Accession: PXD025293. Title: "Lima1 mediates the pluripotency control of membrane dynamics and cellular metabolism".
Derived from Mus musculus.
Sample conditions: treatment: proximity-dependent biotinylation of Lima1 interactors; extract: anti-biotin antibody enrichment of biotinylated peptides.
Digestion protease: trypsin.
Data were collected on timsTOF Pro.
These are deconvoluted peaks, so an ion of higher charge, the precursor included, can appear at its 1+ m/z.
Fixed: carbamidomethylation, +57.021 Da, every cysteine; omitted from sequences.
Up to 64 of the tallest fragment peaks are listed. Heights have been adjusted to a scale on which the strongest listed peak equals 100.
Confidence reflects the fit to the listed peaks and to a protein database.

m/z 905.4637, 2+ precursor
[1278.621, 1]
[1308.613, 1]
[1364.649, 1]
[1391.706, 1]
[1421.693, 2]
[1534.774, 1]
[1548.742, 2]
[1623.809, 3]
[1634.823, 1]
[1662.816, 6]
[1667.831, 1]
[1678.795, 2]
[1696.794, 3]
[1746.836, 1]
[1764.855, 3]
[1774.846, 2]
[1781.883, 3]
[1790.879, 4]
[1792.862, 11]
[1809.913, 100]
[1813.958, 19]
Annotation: y12 1623.81; b10 1308.61; b11 +L 1421.69; b12 +L 1534.77
First choice: VSWELQHYHQLLEK (80%)
Observed mass: 1808.913 Da